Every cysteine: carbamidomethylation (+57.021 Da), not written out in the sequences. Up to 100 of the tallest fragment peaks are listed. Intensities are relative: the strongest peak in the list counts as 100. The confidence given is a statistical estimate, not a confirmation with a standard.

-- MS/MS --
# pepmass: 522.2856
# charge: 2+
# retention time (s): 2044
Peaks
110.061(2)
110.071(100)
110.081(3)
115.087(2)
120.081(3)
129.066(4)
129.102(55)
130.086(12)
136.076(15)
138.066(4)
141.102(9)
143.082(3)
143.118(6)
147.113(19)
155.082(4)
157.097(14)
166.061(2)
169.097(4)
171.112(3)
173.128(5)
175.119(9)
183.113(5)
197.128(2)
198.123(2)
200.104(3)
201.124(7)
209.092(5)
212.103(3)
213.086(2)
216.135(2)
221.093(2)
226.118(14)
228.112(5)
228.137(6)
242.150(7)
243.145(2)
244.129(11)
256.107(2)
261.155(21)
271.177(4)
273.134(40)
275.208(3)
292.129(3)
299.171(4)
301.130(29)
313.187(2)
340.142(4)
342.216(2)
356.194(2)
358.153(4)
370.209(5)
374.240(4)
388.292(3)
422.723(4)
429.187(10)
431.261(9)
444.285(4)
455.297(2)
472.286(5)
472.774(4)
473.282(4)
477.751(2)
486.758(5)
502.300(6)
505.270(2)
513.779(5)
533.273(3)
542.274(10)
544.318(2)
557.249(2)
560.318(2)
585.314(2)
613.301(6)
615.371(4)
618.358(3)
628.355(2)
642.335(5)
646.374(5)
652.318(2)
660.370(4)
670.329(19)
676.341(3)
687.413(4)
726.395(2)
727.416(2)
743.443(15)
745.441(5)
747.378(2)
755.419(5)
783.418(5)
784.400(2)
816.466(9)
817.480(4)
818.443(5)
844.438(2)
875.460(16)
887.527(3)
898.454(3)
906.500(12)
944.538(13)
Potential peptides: {"HYGALAGLNK": 0.99}
Mods: none | Formula: C47H74N14O13 | Precursor mass error: +0.6 ppm | Share of listed intensity explained: 62% | Backbone bonds with an ion: 9 of 9 | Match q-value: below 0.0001
Annotation: 147.113 -> y1 | 261.155 -> y2 | 374.240 -> y3 | 431.261 -> y4 | 502.300 -> y5 | 615.371 -> y6 | 743.443 -> y8 | 906.500 -> y9 | 301.130 -> b2 | 358.153 -> b3 | 429.187 -> b4 | 542.274 -> b5 | 613.301 -> b6 | 670.329 -> b7 | 783.418 -> b8 | 129.102 -> y1-H2O | 130.086 -> y1-NH3 | 243.145 -> y2-H2O | 244.129 -> y2-NH3 | 340.142 -> b3-H2O | 652.318 -> b7-H2O | 273.134 -> a2 | 585.314 -> a6 | 642.335 -> a7 | 755.419 -> a8 | 513.779 -> prec-NH3^2+ | 129.066 -> internal-GA | 143.118 -> internal-GL-CO | 171.112 -> internal-GL | 221.093 -> internal-YG | 242.150 -> internal-GAL | 292.129 -> internal-YGA | 313.187 -> internal-GALA | 356.194 -> internal-AGLN | 110.071 -> immonium H | 136.076 -> immonium Y

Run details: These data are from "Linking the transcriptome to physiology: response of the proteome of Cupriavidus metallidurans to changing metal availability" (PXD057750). The sample under study is from Cupriavidus metallidurans CH34. Enzymatic digestion was performed using trypsin. Fragmentation by HCD; spectra measured on Orbitrap Exploris 480.